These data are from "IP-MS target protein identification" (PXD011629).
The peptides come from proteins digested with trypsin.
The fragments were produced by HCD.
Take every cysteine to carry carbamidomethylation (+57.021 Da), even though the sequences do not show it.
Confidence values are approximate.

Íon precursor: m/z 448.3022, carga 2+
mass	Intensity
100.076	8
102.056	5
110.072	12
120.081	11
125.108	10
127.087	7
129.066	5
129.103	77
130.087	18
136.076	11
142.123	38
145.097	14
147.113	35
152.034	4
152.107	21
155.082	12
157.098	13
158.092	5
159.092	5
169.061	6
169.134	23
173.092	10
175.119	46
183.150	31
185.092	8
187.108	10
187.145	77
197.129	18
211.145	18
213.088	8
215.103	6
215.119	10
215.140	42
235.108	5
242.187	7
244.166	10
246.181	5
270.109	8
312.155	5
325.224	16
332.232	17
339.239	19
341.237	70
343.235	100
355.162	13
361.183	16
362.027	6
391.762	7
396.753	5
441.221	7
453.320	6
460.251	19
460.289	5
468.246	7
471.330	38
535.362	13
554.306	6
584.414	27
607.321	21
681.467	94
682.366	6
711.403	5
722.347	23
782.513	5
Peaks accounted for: 147.113 y1, 246.181 y2, 343.235 y3, 471.330 y4, 584.414 y5, 681.467 y6, 341.237 y6²⁺, 782.513 y7, 391.762 y7²⁺, 215.140 b2, 129.103 y1-H2O, 130.087 y1-NH3, 325.224 y3-H2O, 453.320 y4-H2O, 197.129 b2-H2O, 535.362 b5-H2O, 187.145 a2, 183.150 int. PL-CO, 211.145 int. PL, 242.187 int. LK, 339.239 int. PLK
Best hit: LTPLKPVK (99%)
Backbone bonds with an ion: 7 of 7; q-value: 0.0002; Source protein: Store-operated calcium entry regulator STIMATE (STIMATE, Q86TL2); Location: 277-284; Neutral mass: 894.590 Da; Stretches of unproven order: none
Likely interfering peptide: ATDFVADR (2+), giving 173.092 b2, 175.119 y1, 361.183 y3, 460.251 y4, 607.321 y5, 722.347 y6